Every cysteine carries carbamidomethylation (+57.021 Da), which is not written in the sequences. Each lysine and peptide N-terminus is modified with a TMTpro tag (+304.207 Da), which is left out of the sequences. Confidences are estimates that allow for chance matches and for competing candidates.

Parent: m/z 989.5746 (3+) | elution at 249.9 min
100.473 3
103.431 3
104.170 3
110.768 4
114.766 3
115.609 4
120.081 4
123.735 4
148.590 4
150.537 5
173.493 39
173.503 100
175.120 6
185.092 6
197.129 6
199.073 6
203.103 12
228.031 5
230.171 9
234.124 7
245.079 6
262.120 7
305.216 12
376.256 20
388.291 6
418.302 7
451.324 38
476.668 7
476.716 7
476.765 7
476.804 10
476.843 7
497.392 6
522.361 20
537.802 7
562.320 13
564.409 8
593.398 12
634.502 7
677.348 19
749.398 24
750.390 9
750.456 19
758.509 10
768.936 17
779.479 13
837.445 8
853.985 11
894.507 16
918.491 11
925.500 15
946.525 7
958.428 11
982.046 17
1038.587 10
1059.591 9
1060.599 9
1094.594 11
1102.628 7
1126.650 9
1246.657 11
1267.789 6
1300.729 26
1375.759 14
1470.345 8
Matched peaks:
tag ion	305.216
y1	451.324
y2	564.409
b10++	768.936
b12++	853.985
b14++	946.525
b15++	982.046
b16++	1038.587
b17++	1102.628
Suggested sequence: GLGADGVDKDAVNAAIQQAIK
Assignment confidence: highly likely, 90%
Modifications: only the fixed ones; Theoretical neutral mass: 2965.7018 Da; Precursor mass error: +0.1 ppm; Neutral mass: 2965.702 Da

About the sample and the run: The sample under study is from Mus musculus. The digest was prepared with trypsin. Run on Orbitrap Fusion, fragmented with HCD.